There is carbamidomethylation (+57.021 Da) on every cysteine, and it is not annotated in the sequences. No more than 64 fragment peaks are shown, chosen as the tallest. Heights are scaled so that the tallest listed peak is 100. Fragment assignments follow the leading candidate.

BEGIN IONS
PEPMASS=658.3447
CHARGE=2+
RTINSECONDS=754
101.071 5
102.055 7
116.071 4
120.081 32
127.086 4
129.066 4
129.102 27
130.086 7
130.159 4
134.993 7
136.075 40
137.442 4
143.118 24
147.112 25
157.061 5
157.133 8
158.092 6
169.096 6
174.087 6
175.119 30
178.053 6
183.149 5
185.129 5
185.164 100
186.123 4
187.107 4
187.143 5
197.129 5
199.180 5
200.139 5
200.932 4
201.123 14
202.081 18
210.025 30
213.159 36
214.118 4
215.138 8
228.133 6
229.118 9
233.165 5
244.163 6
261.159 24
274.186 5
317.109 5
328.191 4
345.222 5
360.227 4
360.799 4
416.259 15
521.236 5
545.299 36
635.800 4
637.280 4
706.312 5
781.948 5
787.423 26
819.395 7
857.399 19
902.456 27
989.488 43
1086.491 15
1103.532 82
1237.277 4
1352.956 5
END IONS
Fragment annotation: 185.164 [a(2)]; 1103.532 [y(10)]; 989.488 [y(9)]; 213.159 [b(2)]; 545.299 [y(5)]; 175.119 [y(1)]; 902.456 [y(8)]; 787.423 [y(7)]; 202.081 [internal NS]; 416.259 [y(4)]; 1086.491 [y(10)-17]; 102.055 [imm(E)]; 174.087 [internal NS-28]; 158.092 [y(1)-17]; 274.186 [y(2)]; 317.109 [internal NSD]; 345.222 [y(3)]; 214.118 [internal VN]; 186.123 [internal VN-28]
Peptide: LVNSDEIQ(deam)AAVR
Chance of being right: 99%
Next best: none close
PTMs: deamidation on Q8
Molecular formula: C55H94N16O21
Calculated mass: 1314.6779 Da
Matched intensity: 53%
Bond coverage: 9 of 11
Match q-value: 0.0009
Protein match: Large ribosomal subunit protein uL4 (rpl4, Q54Z69)
Position in protein: 291-302
Order not shown by the fragments: L1-V2, E6-I7

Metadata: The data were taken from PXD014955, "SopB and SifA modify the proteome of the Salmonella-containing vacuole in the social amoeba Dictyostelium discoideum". Species in the dataset: Dictyostelium discoideum and Salmonella enterica subsp. enterica serovar Typhimurium str. 14028S. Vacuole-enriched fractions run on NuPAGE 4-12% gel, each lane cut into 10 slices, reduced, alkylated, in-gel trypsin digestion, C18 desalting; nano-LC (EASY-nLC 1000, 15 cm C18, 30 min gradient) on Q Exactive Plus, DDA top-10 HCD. The enzyme used for digestion was trypsin. Method used for fragmentation: HCD.